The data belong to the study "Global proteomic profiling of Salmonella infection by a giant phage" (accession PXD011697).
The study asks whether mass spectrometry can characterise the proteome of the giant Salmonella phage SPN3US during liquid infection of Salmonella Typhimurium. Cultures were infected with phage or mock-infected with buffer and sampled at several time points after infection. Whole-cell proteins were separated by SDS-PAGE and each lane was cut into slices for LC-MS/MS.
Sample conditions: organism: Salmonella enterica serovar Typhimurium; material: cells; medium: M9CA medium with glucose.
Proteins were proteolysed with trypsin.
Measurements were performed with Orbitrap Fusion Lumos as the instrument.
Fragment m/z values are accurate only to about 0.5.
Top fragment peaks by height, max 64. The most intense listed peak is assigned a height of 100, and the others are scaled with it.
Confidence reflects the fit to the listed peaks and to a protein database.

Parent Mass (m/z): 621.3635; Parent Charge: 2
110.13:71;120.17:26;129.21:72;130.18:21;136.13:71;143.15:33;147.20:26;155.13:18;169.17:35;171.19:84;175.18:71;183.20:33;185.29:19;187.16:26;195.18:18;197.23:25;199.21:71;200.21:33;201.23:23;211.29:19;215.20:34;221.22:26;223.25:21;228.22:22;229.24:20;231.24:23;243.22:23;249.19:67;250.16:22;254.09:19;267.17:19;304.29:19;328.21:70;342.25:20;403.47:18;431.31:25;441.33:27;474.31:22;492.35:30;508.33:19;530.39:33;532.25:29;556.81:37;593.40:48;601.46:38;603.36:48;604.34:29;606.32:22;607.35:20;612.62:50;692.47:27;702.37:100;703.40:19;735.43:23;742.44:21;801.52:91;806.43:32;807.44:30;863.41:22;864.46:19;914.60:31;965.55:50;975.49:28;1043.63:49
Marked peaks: 175.18 -> y1; 431.31 -> y3; 530.39 -> y4; 601.46 -> y5; 702.37 -> y6; 801.52 -> y7; 914.60 -> y8; 1043.63 -> y9; 199.21 -> b2; 328.21 -> b3; 441.33 -> b4; 171.19 -> a2; 612.62 -> precursor-H2O++; 703.40 -> y6 iso1
Shortlist: {"VVEIVTAVQQR": "99%"}
PTMs: none | Theoretical neutral mass: 1240.7139 Da | Error: -1.2 ppm | Share of listed intensity explained: 34% | Backbone bonds with an ion: 8 of 10 | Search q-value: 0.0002 | Observed mass: 1240.712 Da | Order taken from the database: none